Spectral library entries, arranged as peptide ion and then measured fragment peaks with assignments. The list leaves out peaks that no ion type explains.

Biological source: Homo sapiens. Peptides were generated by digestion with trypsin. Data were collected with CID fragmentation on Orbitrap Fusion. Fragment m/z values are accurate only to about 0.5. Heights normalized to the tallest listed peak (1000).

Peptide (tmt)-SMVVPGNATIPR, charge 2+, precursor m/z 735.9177
(272.2) 75 <y2>
(317.2) 121 <b1>
(420.2) 64 <a2>
(430.2) 25 <b2-H2O>
(448.3) 245 <b2>
(449.1) 51 <b2 13C>
(519.3) 75 <a3>
(547.3) 847 <b3>
(548.4) 231 <b3 13C>
(646.4) 924 <b4>
(647.4) 447 <b4 13C>
(727.2) 330 <precursor-H2O(2+)>
(807.5) 34 <y8-H2O>
(825.5) 1000 <y8>
(826.5) 550 <y8 13C>
(914.6) 28 <b7>
(924.5) 370 <y9>
(925.6) 236 <y9 13C>
(985.6) 33 <b8>
(1023.6) 214 <y10>
(1024.6) 175 <y10 13C>
(1154.7) 112 <y11>
(1155.7) 96 <y11 13C>
(1199.7) 146 <b10>
(1200.7) 78 <b10 13C>
How sure: 99%

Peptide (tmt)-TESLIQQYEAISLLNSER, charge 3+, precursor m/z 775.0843
(391.1) 84 <y3>
(487.3) 155 <y4-H2O>
(488.2) 214 <y4-NH3>
(505.1) 436 <y4>
(601.4) 183 <y5-NH3>
(618.4) 435 <y5>
(619.4) 124 <y5 13C>
(660.3) 191 <b4>
(661.5) 409 <b9(2+)>
(696.7) 615 <b10(2+)>
(731.5) 149 <y6>
(753.6) 1000 <b11(2+)>
(788.1) 576 <b12-H2O(2+)>
(797.2) 445 <b12(2+)>
(800.3) 81 <y7-H2O>
(801.4) 153 <y7-NH3>
(802.6) 59 <y7-NH3 13C>
(818.4) 367 <y7>
(819.4) 135 <y7 13C>
(844.6) 948 <b13-H2O(2+)>
(901.4) 80 <b6>
(910.2) 902 <b14(2+)>
(931.5) 120 <y8>
(1002.6) 65 <y9>
(1010.8) 175 <b16(2+)>
(1029.6) 106 <b7>
(1030.6) 79 <b7 13C>
(1131.6) 88 <y10>
How sure: 99%

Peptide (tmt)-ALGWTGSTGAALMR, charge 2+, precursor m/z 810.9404
(273.2) 202 <a1>
(301.2) 491 <b1>
(386.3) 137 <a2>
(414.3) 438 <b2>
(471.4) 518 <b3>
(618.4) 134 <y6>
(629.5) 198 <a4>
(657.4) 409 <b4>
(658.4) 202 <b4 13C>
(719.4) 167 <y7>
(758.4) 322 <b5>
(759.3) 168 <b5 13C>
(802.3) 1000 <precursor-H2O(2+)>
(863.4) 401 <y9>
(864.5) 239 <y9 13C>
(902.5) 124 <b7>
(964.6) 539 <y10>
(965.6) 401 <y10 13C>
(1003.6) 127 <b8>
(1131.6) 153 <b10>
(1150.7) 297 <y11>
(1151.6) 193 <y11 13C>
(1202.7) 275 <b11>
(1203.7) 161 <b11 13C>
(1207.6) 643 <y12>
(1208.7) 510 <y12 13C>
(1315.8) 152 <b12>
(1320.8) 345 <y13>
(1446.9) 221 <b13>
How sure: 99%

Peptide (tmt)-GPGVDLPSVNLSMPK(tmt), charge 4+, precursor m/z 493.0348
(237.3) 572 <y2(2+)>
(302.8) 69 <y3(2+)>
(356.3) 62 <a2>
(376.3) 91 <y1>
(377.3) 13 <y1 13C>
(384.9) 327 <b6(2+)>
(441.3) 26 <b3>
(473.4) 1000 <y2>
(474.3) 217 <y2 13C>
(517.5) 54 <b9-H2O(2+)>
(540.4) 70 <b4>
(541.5) 16 <b4 13C>
(553.0) 23 <y8(2+)>
(583.6) 53 <b10(2+)>
(601.6) 976 <y9(2+)>
(604.4) 39 <y3>
(605.5) 10 <y3 13C>
(640.1) 139 <b11(2+)>
(655.4) 329 <b5>
(656.4) 110 <b5 13C>
(674.3) 286 <y4-NH3 or b12-H2O(2+)>
(683.6) 346 <b12(2+)>
(740.1) 247 <b13-H2O(2+)>
(749.2) 43 <b13(2+)>
(768.5) 233 <b6>
(769.4) 92 <b6 13C>
(1051.6) 32 <b9>
(1052.7) 20 <b9 13C>
How sure: 99%

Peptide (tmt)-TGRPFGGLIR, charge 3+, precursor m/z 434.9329
(158.1) 89 <y1-NH3>
(175.2) 332 <y1>
(272.7) 689 <b3(2+)>
(331.1) 49 <b1>
(380.3) 100 <y7(2+)>
(388.2) 141 <b2>
(389.2) 48 <b2 13C>
(401.3) 58 <y3>
(423.4) 66 <b6(2+)>
(429.0) 304 <precursor-H2O(3+)>
(451.7) 112 <b7(2+)>
(458.3) 175 <y4 or y8(2+)>
(486.9) 104 <y9(2+)>
(508.2) 520 <b8(2+)>
(515.4) 559 <y5>
(527.4) 401 <b3-NH3>
(528.3) 115 <b3-NH3 13C>
(544.4) 60 <b3>
(565.0) 1000 <b9(2+)>
(662.4) 106 <y6>
(663.5) 47 <y6 13C>
(759.5) 362 <y7>
(760.5) 154 <y7 13C>
(1015.5) 38 <b8>
How sure: 99%